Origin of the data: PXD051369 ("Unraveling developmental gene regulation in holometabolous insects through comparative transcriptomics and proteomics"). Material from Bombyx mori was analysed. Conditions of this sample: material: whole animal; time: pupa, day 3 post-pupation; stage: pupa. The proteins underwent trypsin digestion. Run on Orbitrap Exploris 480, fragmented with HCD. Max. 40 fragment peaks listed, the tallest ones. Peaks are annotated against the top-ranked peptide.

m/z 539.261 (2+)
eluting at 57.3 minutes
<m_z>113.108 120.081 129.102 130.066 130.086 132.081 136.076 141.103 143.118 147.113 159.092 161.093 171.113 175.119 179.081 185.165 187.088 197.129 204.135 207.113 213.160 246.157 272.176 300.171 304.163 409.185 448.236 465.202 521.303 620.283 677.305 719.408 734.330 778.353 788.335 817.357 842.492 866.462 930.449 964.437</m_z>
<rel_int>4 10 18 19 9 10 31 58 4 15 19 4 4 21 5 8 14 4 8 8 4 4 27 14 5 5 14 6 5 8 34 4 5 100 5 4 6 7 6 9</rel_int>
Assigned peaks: y1 +R (175.119), y3 +C(+57.02)I (448.236), y5 +GD (620.283), y6 +G (677.305), y7 +T (778.353), y8 +W (964.437), b2 +LW (300.171), a2 (272.176), immonium W (159.092)
Peptide call: LWTGGDC(+57.02)IR
Probability correct: 99%
Mods: carbamidomethylation on C7
Elemental formula: C46H72N14O14S
Bonds covered: 6 of 8
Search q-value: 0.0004
Source protein: Phospholipase A-2-activating protein (A0A8R1WKP8)
Protein positions: 257-265
Species: Bombyx mori
Order taken from the database: G5-D6, C7-I8